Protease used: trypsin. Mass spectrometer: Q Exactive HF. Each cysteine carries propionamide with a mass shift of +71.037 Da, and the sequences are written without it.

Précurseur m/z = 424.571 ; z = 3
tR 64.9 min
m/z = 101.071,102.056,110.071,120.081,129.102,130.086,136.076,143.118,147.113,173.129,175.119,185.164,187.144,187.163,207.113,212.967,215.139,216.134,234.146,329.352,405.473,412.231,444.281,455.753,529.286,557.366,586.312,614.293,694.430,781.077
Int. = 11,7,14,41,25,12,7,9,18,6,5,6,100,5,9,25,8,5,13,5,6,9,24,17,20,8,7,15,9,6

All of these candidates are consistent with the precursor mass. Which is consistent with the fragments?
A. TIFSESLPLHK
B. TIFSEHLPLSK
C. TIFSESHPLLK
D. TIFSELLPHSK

Chosen: B (TIFSEHLPLSK). How many b and y ions match? 6 for A, 9 for B, 7 for C and 7 for D.

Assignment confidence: firm, 99%
Annotated peaks: y1 147.113, y2 234.146, y4 444.281, y5 557.366, y6 694.430, y7^2+ 412.231, y8^2+ 455.753, y9^2+ 529.286, b2 215.139, y1-H2O 129.102, y1-NH3 130.086, y2-H2O 216.134, a2 187.144, imm. E 102.056, imm. H 110.071, imm. F 120.081